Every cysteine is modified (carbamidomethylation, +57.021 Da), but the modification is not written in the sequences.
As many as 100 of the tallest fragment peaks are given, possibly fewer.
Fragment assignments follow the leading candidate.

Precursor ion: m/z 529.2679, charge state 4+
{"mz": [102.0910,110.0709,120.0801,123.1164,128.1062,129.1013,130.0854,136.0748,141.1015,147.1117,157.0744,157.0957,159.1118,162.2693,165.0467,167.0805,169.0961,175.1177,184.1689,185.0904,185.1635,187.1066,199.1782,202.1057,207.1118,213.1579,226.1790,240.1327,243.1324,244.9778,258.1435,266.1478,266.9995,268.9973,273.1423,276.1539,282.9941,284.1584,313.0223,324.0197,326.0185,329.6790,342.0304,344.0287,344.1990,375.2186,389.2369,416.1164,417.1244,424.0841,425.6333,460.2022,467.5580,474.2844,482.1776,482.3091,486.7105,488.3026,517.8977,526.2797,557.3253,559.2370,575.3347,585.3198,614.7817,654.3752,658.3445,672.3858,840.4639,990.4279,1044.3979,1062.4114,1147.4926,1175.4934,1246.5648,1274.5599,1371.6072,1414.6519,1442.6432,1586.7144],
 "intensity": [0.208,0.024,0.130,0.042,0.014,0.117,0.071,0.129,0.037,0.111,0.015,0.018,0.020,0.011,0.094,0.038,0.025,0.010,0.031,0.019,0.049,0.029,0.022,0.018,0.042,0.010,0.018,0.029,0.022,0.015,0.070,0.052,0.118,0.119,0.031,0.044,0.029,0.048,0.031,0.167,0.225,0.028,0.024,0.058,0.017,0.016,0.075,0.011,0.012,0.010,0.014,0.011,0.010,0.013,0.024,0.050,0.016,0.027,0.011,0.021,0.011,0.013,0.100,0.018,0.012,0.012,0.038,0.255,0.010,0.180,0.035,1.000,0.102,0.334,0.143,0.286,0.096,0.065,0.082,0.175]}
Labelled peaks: 147.11 is y1, 276.15 is y2, 389.24 is y3, 488.30 is y4, 575.33 is y5, 672.39 is y6, 213.16 is b2, 1062.41 is b9, 1175.49 is b10, 1274.56 is b11, 1371.61 is b12, 1442.64 is b13, 129.10 is y1-H2O, 130.09 is y1-NH3, 258.14 is y2-H2O, 557.33 is y5-H2O, 654.38 is y6-H2O, 1044.40 is b9-H2O, 185.16 is a2, 1147.49 is a10, 1246.56 is a11, 1414.65 is a13, 141.10 is int PA-CO, 157.10 is int PS-CO, 159.11 is int SV-CO, 167.08 is int PS-H2O, 169.10 is int PA, 185.09 is int PS, 187.11 is int SV, 243.13 is int IE, 266.15 is int PAP, 284.16 is int PSV, 526.28 is int PSVIE, 120.08 is imm. F, 136.07 is imm. Y
Peptide: VLNNAFSYDLVPAPSVIEK with a calcium ion in place of two protons (+37.947 Da) (unlocalised)
Confidence: 0.90
Next best: none
Precursor neutral mass: 2113.042 Da

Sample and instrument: Organism: Saccharomycopsis capsularis. The study asks whether the conserved tRNA-Leu(CAG) gene in Saccharomycopsis yeasts causes CUG codons to be read as leucine as well as serine, especially during meiosis and sporulation. This dataset holds label-free proteomics of sporulating Saccharomycopsis capsularis CBS5638 cultures, processed either as column-fractionated peptides or as whole cell lysates. The aim is to detect which amino acid is found at CUG codon sites. Cells from sporulation plates (YM agar, 25°C, 24 days) lysed and digested with LysC/trypsin using the Preomics iST kit, with or without iST column fractionation; C18 nanoLC (60 or 180 min) on Q Exactive, data-dependent top-12 HCD. Sample details: strain: CBS5638; material: cells; treatment: sporulation; time: 24 days; medium: YM agar. Proteins were cut into peptides with trypsin. The mass spectrometer was Q Exactive. Note that fragments of known charge are reported as if singly charged.